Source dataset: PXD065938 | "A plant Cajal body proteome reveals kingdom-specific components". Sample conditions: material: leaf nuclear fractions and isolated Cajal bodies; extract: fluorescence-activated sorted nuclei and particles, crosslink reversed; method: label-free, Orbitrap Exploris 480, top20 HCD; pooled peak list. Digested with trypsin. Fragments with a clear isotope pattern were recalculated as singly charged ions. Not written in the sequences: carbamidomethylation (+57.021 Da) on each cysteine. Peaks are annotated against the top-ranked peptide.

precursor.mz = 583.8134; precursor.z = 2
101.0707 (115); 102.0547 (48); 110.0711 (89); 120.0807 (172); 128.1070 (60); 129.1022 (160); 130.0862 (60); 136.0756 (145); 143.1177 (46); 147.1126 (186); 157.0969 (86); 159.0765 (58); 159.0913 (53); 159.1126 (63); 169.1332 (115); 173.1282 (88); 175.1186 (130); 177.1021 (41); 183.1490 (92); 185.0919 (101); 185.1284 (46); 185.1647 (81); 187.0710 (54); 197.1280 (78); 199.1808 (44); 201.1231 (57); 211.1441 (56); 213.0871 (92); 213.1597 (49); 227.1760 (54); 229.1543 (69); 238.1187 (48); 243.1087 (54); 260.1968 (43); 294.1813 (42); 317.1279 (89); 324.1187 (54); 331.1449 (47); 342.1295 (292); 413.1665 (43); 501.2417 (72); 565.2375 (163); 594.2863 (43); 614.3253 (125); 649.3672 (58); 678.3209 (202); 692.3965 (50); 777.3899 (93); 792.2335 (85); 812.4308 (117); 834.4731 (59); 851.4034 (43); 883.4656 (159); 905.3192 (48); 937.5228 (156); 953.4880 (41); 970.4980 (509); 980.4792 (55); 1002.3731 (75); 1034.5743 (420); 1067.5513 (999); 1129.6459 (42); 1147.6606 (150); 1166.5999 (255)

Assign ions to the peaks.
147.11	y1 +K
260.20	y2 +I
649.37	y5 +NQF
812.43	y6 +Y
883.47	y7 +A
970.50	y8 +S
1067.55	y9 +P
197.13	b2 +VP
129.10	y1-H2O
130.09	y1-NH3
169.13	a2
101.07	imm Q
120.08	imm F
136.08	imm Y

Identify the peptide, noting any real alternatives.
  VPSAYNQFIK (99%)

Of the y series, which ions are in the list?
y1, y2, y5, y6, y7, y8 and y9.

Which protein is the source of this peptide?
Axial regulator YABBY 5-like isoform X1 (LOC104214125, A0A1U7V1C3, Nicotiana sylvestris), residues 124 to 133 (shared; other genes: 4).

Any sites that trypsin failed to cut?
There are none.